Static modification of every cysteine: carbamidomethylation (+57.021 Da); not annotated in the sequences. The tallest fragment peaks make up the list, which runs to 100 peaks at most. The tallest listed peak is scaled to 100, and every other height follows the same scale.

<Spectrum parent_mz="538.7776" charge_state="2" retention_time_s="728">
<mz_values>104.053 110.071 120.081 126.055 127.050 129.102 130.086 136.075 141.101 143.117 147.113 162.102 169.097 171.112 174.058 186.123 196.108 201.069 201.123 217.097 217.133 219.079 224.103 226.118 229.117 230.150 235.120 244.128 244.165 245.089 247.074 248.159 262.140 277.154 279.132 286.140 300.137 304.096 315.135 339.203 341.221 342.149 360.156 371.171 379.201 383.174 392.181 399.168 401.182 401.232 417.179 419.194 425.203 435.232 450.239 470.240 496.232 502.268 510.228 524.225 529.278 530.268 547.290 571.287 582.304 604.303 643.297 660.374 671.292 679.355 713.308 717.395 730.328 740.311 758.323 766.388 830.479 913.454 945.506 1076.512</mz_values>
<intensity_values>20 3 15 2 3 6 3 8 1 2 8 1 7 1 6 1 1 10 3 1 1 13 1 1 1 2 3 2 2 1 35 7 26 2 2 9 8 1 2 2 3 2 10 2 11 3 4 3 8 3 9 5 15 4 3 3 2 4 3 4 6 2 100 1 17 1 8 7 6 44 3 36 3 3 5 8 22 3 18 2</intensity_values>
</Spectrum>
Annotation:
m/z 147.113: y1 +K
m/z 248.159: y2 +T
m/z 379.201: y3 +M
m/z 450.239: y4 +A
m/z 547.290: y5 +P
m/z 660.374: y6 +I
m/z 717.395: y7 +G
m/z 830.479: y8 +L
m/z 945.506: y9 +D
m/z 247.074: b2 +MD
m/z 360.156: b3 +L
m/z 417.179: b4 +G
m/z 530.268: b5 +I
m/z 129.102: y1-H2O
m/z 130.086: y1-NH3
m/z 230.150: y2-H2O
m/z 529.278: y5-H2O
m/z 342.149: b3-H2O
m/z 399.168: b4-H2O
m/z 219.079: a2
m/z 502.268: a5
m/z 141.101: int PA-CO
m/z 143.117: int LG-CO
m/z 169.097: int PA
m/z 171.112: int LG
m/z 201.123: int DL-CO
m/z 229.117: int DL
m/z 286.140: int DLG
m/z 300.137: int PAM
m/z 339.203: int GIPA
m/z 401.182: int PAMT
m/z 104.053: imm(M)
Sequence: MDLGIPAMTK
Assignment confidence: 0.99
Chemical formula: C46H81N11O14S2 | Theoretical neutral mass: 1075.5406 Da | Error: +0.1 ppm | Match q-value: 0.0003 | Measured neutral mass: 1075.541 Da | Stretches of unproven order: none

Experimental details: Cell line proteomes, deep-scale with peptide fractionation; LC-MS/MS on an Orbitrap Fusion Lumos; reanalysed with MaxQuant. Digestion enzyme: trypsin. What were the spectra measured on? Orbitrap Fusion Lumos.